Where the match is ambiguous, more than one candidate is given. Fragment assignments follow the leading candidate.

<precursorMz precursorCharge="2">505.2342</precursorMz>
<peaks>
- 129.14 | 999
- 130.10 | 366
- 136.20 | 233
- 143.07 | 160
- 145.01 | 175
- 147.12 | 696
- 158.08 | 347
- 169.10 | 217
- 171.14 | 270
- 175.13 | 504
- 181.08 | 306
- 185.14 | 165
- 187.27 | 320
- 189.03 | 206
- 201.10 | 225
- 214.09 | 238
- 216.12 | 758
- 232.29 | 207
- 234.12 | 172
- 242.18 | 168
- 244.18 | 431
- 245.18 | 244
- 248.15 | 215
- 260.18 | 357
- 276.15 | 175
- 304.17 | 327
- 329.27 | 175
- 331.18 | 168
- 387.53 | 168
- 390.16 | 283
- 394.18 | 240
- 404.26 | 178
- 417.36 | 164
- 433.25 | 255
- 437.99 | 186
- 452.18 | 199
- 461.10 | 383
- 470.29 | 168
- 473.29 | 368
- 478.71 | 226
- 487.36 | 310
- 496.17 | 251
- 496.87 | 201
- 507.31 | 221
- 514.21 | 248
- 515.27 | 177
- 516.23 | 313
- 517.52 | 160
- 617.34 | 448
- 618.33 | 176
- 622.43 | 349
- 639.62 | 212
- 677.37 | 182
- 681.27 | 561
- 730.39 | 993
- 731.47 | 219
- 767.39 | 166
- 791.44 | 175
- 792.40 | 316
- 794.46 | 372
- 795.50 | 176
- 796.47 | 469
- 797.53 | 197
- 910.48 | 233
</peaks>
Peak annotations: 129.14 -> y1-H2O; 147.12 -> y1; 796.47 -> y7; 622.43 -> y5; 496.17 -> prec-H2O 2+; 394.18 -> y3; 214.09 -> b2; 910.48 -> y8; 507.31 -> y4; 797.53 -> y7 isotope; 234.12 -> y2
Top candidate: VNSSDIC(cam)SK
Certainty: 99%
Intensity explained: 22% | Backbone bonds with an ion: 7 of 8 | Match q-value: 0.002 | Measured neutral mass: 1008.454 Da | Residues the ladder does not order: none

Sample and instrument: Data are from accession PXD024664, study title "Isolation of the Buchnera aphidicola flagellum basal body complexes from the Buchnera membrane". Sample: Buchnera aphidicola str. APS (Acyrthosiphon pisum). Recorded for this sample: strain: APS (symbiont of Acyrthosiphon pisum); material: Buchnera cells isolated from pea aphids; host: Acyrthosiphon pisum line LSR1, 4th instar. The protease here was trypsin. The mass spectrometer used for acquisition was Orbitrap Fusion. Fragment m/z values are accurate only to about 0.5.